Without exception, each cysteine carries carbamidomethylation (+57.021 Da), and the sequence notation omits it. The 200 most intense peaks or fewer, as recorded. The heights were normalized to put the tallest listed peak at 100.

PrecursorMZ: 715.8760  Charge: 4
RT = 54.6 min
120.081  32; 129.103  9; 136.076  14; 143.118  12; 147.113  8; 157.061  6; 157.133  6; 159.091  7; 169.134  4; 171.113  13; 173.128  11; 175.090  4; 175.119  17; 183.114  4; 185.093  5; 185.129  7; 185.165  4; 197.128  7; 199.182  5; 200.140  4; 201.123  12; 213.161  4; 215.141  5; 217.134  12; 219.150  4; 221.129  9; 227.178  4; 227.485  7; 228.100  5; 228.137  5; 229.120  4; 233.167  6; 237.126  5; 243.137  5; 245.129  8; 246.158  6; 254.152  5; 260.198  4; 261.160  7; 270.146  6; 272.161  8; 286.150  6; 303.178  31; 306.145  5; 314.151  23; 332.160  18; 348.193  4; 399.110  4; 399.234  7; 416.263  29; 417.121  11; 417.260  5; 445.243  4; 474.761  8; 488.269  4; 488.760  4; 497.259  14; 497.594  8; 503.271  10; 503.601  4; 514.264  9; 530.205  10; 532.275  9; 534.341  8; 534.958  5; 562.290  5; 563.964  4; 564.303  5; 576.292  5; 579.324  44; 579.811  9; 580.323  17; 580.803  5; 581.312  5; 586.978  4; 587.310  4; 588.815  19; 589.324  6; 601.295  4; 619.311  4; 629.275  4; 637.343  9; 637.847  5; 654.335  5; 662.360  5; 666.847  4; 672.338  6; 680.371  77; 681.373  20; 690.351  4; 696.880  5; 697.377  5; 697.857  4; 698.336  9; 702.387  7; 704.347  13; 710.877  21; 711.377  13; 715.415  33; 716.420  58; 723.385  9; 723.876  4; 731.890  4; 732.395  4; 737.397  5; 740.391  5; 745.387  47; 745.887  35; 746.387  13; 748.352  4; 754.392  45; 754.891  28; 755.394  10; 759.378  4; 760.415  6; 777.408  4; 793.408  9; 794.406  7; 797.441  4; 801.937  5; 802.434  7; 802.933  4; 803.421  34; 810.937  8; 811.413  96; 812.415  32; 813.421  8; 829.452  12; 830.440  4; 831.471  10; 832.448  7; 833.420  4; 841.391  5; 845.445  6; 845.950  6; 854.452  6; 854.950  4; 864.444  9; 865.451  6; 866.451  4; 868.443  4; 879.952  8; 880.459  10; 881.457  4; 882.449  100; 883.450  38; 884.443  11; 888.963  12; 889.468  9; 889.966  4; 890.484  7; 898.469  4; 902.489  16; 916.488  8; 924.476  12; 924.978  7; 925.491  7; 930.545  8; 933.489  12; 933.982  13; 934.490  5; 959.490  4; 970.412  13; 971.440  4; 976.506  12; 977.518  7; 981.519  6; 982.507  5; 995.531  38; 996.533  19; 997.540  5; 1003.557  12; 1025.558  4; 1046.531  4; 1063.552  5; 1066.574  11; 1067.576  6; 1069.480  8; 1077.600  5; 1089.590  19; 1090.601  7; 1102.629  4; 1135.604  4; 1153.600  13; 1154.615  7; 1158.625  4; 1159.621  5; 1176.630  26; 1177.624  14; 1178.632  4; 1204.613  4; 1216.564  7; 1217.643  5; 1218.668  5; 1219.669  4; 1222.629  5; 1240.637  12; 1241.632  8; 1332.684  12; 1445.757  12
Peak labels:
120.081,immonium F
136.076,immonium Y
143.118,LG-CO internal
157.133,AL-CO internal
171.113,LG internal
173.128,LS-CO internal
175.119,y1
183.114,LS-H2O internal
185.093,SP internal
185.129,AL internal
201.123,LS internal
217.134,PF-CO internal
228.137,b4-H2O++
245.129,PF internal
246.158,y2
254.152,SAL-H2O internal
261.160,IF internal
272.161,SAL internal
286.150,y3-NH3
303.178,y3
314.151,SPF-H2O internal
332.160,SPF internal
348.193,FLS internal
399.234,y4-NH3
416.263,y4
445.243,FLSP internal
488.760,b8++
503.271,b13+++
503.601,b13+++ isotope
532.275,PFSIS internal
562.290,y5-NH3
579.324,y5
579.811,b10-H2O++
580.323,y5 isotope
588.815,b10++
619.311,PFSISS internal
637.343,b11++
637.847,b11++ isotope
662.360,y6-H2O
680.371,y6
681.373,y6 isotope
710.877,b12++
711.377,b12++ isotope
745.387,b13-H2O++
745.887,b13-H2O++ isotope
746.387,b13-H2O++ 2nd isotope
754.392,b13++
754.891,b13++ isotope
755.394,b13++ 2nd isotope
793.408,y7-H2O
794.406,y7-H2O isotope
801.937,b14-H2O++
802.434,b14-NH3++
802.933,b14-NH3++ isotope
810.937,b14++
811.413,y7
812.415,y7 isotope
813.421,y7 2nd isotope
829.452,b7
845.445,b15-H2O++
845.950,b15-H2O++ isotope
854.452,b15++
854.950,b15++ isotope
864.444,y8-H2O
865.451,y8-H2O isotope
866.451,y8-H2O 2nd isotope
882.449,y8
883.450,y8 isotope
888.963,b16-H2O++
889.468,b16-H2O++ isotope
889.966,b16-H2O++ 2nd isotope
924.476,b17-H2O++
924.978,b17-H2O++ isotope
933.489,b17++
933.982,b17++ isotope
934.490,b17++ 2nd isotope
959.490,b8-NH3
976.506,b8
981.519,b18-NH3++
995.531,y9
996.533,y9 isotope
997.540,y9 2nd isotope
1025.558,b19++
1066.574,y10
1067.576,y10 isotope
1089.590,b9
1090.601,b9 isotope
1135.604,y11-H2O
1153.600,y11
1158.625,b10-H2O
1159.621,b10-H2O isotope
1176.630,b10
1177.624,b10 isotope
1178.632,b10 2nd isotope
1222.629,y12-H2O
1240.637,y12
1241.632,y12 isotope
Sequence: KSEKENIFLSPFSISSALAMTYLGAR - very high
Modified residues: none
Molecular formula: C129H206N32O39S
Theoretical neutral mass: 2859.4841 Da
Precursor error: -3.2 ppm
Bond coverage: 19 of 25
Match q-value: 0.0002

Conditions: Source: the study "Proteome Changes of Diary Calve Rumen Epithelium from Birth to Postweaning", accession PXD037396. Species sampled: Bos taurus. Rumen epithelium ground in liquid nitrogen, lysed in urea buffer, reduced, alkylated, acetone precipitated, trypsin digested and C18 desalted. Label-free nanoLC-MS/MS on a C18 column with a Q Exactive HF, data-dependent top-40 HCD. The sample: strain: Holstein; material: rumen epithelium. The protease here was trypsin. Fragmentation: HCD; instrument: Q Exactive HF.